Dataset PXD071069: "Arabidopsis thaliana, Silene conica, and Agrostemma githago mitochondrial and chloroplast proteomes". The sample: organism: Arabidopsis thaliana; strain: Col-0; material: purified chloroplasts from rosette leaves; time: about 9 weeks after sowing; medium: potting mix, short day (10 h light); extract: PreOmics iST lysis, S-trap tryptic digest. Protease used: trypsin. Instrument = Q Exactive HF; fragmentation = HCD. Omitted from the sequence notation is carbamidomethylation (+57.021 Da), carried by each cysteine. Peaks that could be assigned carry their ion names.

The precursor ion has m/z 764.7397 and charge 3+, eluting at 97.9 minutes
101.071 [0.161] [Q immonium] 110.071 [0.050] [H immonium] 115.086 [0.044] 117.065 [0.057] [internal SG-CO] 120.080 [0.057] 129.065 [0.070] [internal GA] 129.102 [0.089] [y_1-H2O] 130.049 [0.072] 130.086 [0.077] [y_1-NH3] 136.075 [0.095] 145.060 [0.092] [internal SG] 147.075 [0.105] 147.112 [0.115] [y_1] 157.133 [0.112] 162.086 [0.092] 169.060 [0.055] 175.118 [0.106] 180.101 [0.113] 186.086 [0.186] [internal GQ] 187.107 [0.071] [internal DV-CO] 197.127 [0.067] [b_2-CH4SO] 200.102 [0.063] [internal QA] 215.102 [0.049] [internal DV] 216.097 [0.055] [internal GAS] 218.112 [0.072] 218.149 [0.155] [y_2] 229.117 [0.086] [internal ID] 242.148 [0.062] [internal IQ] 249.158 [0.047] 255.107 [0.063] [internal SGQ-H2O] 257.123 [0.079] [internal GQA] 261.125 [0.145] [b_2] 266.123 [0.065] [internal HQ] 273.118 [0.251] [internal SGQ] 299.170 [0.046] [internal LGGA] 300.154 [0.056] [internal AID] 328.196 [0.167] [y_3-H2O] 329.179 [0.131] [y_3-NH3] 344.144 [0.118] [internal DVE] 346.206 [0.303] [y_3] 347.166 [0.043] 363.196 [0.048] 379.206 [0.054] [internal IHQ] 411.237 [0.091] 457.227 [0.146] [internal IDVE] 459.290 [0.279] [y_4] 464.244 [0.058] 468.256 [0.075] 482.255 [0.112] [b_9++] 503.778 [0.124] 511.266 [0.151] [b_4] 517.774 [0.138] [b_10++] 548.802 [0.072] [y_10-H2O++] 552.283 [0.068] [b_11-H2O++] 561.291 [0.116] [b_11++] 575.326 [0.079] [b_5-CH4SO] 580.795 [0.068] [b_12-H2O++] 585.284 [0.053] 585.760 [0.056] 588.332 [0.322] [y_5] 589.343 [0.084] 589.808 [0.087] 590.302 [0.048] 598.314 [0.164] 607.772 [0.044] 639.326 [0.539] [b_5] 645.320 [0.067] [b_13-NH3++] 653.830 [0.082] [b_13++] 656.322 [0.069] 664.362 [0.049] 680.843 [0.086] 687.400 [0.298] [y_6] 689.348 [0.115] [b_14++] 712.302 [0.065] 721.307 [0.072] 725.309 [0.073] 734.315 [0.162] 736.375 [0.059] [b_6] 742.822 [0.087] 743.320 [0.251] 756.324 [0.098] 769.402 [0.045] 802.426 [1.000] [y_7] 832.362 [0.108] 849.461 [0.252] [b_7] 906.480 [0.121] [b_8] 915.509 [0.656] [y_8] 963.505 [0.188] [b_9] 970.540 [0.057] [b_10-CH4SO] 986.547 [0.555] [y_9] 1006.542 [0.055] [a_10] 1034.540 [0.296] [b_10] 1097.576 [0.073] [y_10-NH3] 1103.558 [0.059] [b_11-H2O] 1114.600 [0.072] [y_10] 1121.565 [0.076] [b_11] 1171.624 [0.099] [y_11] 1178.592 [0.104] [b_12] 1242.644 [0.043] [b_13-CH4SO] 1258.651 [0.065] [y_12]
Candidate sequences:
1. IM(+15.99)IHQPLGGASGQAIDVEIQAK	very strong
Formula: C99H166N28O32S
Backbone bonds with an ion: 19 of 21
Residues the ladder does not order: I1-M2, I3-H4